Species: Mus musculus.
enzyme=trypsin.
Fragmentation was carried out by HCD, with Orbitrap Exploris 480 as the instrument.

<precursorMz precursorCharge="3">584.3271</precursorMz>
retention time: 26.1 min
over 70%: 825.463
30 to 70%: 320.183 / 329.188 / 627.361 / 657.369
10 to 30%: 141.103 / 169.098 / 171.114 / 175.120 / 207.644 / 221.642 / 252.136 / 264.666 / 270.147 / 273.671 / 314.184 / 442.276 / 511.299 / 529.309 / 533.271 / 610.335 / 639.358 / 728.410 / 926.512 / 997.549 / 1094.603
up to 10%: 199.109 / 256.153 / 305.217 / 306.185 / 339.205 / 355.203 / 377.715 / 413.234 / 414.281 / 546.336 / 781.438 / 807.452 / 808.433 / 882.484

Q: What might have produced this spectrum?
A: {"(tmtpro)-HSQPATPTPLQNR": 0.99}

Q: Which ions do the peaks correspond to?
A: {"141.103": "internal-PA-CO", "169.098": "internal-PA", "171.114": "internal-TP-CO", "175.120": "y_1", "199.109": "internal-TP", "221.642": "b_1 2+", "252.136": "internal-PAT-H2O", "256.153": "b_2-H2O 2+", "270.147": "internal-PAT", "305.217": "intact tag", "314.184": "y_5 2+", "320.183": "b_3-H2O 2+", "329.188": "b_3 2+", "339.205": "internal-PLQ", "377.715": "b_4 2+", "413.234": "b_5 2+", "414.281": "a_1", "442.276": "b_1", "511.299": "b_2-H2O", "529.309": "b_2", "610.335": "y_5-NH3", "627.361": "y_5", "639.358": "b_3-H2O", "657.369": "b_3", "728.410": "y_6", "807.452": "b_5-H2O", "808.433": "b_5-NH3", "825.463": "b_5", "926.512": "b_6", "997.549": "y_9", "1094.603": "y_10"}

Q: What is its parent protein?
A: PDZ and LIM domain protein 7 (Pdlim7, Q3TJD7), residues 246 to 258.

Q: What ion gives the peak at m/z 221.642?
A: Ion b_1 2+ is the peak at m/z 221.642: the first residue (H), charge 2+.